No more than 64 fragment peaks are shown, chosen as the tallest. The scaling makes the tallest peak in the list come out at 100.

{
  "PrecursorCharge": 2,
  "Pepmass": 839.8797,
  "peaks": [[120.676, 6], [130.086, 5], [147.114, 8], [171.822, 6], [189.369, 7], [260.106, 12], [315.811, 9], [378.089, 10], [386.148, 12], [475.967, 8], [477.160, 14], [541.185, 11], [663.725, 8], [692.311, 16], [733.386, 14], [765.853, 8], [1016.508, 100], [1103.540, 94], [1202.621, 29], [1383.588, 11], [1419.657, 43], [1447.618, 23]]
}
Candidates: {"VC(+57.02)GC(+57.02)VSPGESAALSER": "fairly confident"}
Modified residues: carbamidomethylation on C2 and carbamidomethylation on C4; Formula: C66H111N21O26S2; Calculated mass: 1677.7451 Da; Intensity explained: 70%; Protein's organism: Trichoplusia ni; Order not shown by the fragments: V1-C2, G3-C4, P7-E9, S10-R16
Ions assigned:
* 733.39 = y(7)
* 1016.51 = y(10)
* 1103.54 = y(11)
* 1202.62 = y(12)
* 1419.66 = y(14)
* 260.11 = b(2)
* 477.16 = b(4)
* 378.09 = int C(+57.02)GC(+57.02)

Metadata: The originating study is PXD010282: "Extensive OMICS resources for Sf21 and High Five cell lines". Species listed for the study: Spodoptera frugiperda and Trichoplusia ni. Experimental condition: strain: High Five; material: cells; extract: tryptic peptides, high pH reversed-phase prefractionated; method: MaxQuant Andromeda peak list, HCD FTMS. Proteolysis was carried out with trypsin. Fragment m/z values are singly charged equivalents where a charge could be assigned, and as recorded otherwise.